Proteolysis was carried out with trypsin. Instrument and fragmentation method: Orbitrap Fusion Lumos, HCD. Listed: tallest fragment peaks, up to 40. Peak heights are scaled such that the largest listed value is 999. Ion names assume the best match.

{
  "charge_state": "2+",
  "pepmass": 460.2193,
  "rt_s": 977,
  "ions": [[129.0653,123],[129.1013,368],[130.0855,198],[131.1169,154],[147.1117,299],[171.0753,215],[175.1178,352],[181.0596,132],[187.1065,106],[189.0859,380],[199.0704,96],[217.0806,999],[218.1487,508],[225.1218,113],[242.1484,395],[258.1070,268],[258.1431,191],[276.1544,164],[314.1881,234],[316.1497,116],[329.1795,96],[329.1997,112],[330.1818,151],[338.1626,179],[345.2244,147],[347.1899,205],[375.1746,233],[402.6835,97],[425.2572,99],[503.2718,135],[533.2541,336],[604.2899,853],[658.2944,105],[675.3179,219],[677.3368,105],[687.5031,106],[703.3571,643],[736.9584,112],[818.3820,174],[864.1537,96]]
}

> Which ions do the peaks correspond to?
147.1117 -> y1 +K; 276.1544 -> y2 +E; 347.1899 -> y3 +A; 533.2541 -> y5 +GE; 604.2899 -> y6 +A; 703.3571 -> y7 +V; 818.3820 -> y8 +D; 217.0806 -> b2 +TD; 316.1497 -> b3 +V; 129.1013 -> y1-H2O; 130.0855 -> y1-NH3; 258.1431 -> y2-H2O; 329.1795 -> y3-H2O; 199.0704 -> b2-H2O; 189.0859 -> a2; 129.0653 -> int(AG); 258.1070 -> int(AGE)

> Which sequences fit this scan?
1. TDVAGEAEK (99%)

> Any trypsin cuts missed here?
None were missed.